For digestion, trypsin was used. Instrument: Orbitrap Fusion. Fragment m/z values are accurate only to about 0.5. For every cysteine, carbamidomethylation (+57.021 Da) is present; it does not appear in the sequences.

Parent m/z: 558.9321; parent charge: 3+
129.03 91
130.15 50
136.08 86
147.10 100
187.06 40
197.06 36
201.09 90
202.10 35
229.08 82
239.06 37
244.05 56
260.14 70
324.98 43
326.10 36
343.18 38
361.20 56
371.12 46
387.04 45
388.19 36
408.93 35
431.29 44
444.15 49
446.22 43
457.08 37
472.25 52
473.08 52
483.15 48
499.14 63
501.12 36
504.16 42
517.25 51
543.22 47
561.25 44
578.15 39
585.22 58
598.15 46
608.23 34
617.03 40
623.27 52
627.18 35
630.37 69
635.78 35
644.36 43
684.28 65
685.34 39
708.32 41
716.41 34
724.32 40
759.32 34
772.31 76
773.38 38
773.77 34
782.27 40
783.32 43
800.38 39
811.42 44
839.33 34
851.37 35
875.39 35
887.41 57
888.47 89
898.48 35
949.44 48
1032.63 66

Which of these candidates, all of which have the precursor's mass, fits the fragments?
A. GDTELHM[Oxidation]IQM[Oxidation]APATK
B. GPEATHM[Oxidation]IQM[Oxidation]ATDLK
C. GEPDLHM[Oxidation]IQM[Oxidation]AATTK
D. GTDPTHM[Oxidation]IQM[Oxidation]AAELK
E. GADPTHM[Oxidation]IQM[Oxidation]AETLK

E, that is, GADPTHM[Oxidation]IQM[Oxidation]AETLK. The counts of b and y ions that match are 6 for A, 6 for B, 3 for C, 9 for D and 13 for E.

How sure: almost certain
Interpreted peaks:
| m/z | ion |
|---|---|
| 129.03 | b2 |
| 147.10 | y1 |
| 244.05 | b3 |
| 260.14 | y2 |
| 361.20 | y3 |
| 561.25 | y5 |
| 708.32 | y6 |
| 716.41 | y12++ |
| 773.77 | y13++ |
| 839.33 | b8 |
| 949.44 | y8 |